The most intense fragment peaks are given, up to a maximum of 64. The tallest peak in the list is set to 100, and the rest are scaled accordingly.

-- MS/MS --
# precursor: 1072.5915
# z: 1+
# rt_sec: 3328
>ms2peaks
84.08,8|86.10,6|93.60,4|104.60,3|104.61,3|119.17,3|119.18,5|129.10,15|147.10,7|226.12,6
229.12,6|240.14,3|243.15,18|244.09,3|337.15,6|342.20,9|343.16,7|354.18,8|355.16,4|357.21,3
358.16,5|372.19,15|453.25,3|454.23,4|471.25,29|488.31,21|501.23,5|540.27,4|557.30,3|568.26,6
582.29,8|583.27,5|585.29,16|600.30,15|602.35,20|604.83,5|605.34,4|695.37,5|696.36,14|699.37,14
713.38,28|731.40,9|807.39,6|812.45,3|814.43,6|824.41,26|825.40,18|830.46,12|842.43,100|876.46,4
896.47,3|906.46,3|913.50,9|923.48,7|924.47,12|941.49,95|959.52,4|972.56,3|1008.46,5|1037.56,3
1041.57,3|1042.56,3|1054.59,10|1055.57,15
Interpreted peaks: 84.08 imm. K-NH3, 86.10 imm. L/I, 229.12 EV internal, 243.15 NK internal, 244.09 EN internal, 342.20 b3, 343.16 VEN internal, 354.18 ENK-H2O internal, 357.21 KEV internal, 358.16 EVE internal, 372.19 ENK internal, 488.31 y4, 501.23 ENKE internal, 557.30 a5, 568.26 b5-NH3, 585.29 b5, 602.35 y5, 695.37 b6-H2O, 696.36 b6-NH3, 713.38 b6, 731.40 y6, 812.45 y7-H2O, 814.43 a7, 824.41 b7-H2O, 825.40 b7-NH3, 830.46 y7, 842.43 b7, 913.50 a8, 923.48 b8-H2O, 924.47 b8-NH3, 941.49 b8, 1054.59 precursor-H2O, 1055.57 precursor-NH3
Proposed sequence: IEVENKEVL
Certainty: very strong, 99%
Chemical formula: C47H81N11O17; Calculated mass: 1071.5812 Da; Mass error: +2.8 ppm; Backbone bonds with an ion: 7 of 8; From protein: Protein mono-ADP-ribosyltransferase PARP14 (PARP14, Q460N5); Species: Homo sapiens; Neutral mass: 1071.584 Da

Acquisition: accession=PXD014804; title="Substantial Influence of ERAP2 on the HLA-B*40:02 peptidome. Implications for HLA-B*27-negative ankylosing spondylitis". The sample was taken from Homo sapiens. Recorded for this sample: strain: HMy2.C1R transfected with HLA-B*40:02; material: B lymphoblastoid cells; extract: HLA class I-bound peptides (W6/32 immunoaffinity, acid elution). No protease step here; the peptides were measured undigested. Precursors were fragmented using HCD; instrument: Q Exactive.